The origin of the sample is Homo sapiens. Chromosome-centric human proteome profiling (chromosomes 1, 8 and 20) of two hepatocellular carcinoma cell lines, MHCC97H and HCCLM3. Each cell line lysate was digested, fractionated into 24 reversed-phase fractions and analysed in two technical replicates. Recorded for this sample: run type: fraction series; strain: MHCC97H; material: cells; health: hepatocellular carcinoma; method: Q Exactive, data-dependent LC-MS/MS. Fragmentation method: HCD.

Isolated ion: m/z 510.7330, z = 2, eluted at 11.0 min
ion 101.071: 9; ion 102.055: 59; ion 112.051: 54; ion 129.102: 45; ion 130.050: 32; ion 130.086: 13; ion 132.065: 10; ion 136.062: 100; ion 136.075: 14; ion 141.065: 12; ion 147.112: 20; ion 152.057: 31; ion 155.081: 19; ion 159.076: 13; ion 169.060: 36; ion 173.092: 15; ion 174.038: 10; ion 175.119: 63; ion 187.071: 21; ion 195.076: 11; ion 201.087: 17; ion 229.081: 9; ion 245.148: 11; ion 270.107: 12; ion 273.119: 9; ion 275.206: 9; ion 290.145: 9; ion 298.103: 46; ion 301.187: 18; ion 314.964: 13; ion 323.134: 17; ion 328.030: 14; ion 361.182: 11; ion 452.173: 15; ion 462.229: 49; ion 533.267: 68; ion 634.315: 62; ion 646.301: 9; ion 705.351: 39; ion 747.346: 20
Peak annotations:
175.119 → y1
290.145 → y2
361.182 → y3
462.229 → y4
533.267 → y5
634.315 → y6
705.351 → y7
187.071 → b2
273.119 → y2-17
169.060 → b2-18
298.103 → b3-18
102.055 → a1
159.076 → a2
155.081 → int AT-18
173.092 → int AT
201.087 → int EA
Best hit: EGEATATADR - 0.99
Formula: C39H65N13O19
Monoisotopic mass: 1019.4520 Da
Explained intensity: 51%
Organism: Homo sapiens